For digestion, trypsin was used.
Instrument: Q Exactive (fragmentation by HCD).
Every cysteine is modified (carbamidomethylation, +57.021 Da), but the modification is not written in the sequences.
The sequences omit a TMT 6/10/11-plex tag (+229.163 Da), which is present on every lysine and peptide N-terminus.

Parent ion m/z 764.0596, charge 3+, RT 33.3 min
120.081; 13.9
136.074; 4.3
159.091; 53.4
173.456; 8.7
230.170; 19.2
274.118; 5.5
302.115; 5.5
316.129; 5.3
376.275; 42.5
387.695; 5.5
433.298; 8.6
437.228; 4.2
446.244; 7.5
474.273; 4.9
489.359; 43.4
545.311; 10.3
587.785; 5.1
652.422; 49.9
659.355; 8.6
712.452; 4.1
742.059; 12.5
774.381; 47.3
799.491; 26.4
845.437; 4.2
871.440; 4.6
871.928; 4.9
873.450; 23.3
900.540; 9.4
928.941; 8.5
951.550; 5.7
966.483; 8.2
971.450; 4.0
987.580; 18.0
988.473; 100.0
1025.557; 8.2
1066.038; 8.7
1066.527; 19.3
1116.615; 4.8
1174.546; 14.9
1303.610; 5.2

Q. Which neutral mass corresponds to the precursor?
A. 2289.157 Da, which is the difference m/z − 1.00728 multiplied by 3.

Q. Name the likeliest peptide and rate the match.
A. SEVNDVDWESTFYLK
Assignment confidence: confident, 99%
Also possible: n/a

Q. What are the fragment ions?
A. 120.08 = imm(F), 136.07 = imm(Y), 159.09 = imm(W), 230.17 = tag ion, 274.12 = internal DW-CO, 302.12 = internal DW, 316.13 = internal WE, 376.28 = y1, 446.24 = b2, 489.36 = y2, 545.31 = b3, 652.42 = y3, 659.36 = b4, 774.38 = b5, 799.49 = y4, 873.45 = b6, 900.54 = y5, 971.45 = b7-NH3, 988.47 = b7, 1116.62 = y7, 1174.55 = b8

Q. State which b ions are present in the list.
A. b2, b3, b4, b5, b6, b7 and b8.

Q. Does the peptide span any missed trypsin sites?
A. None present.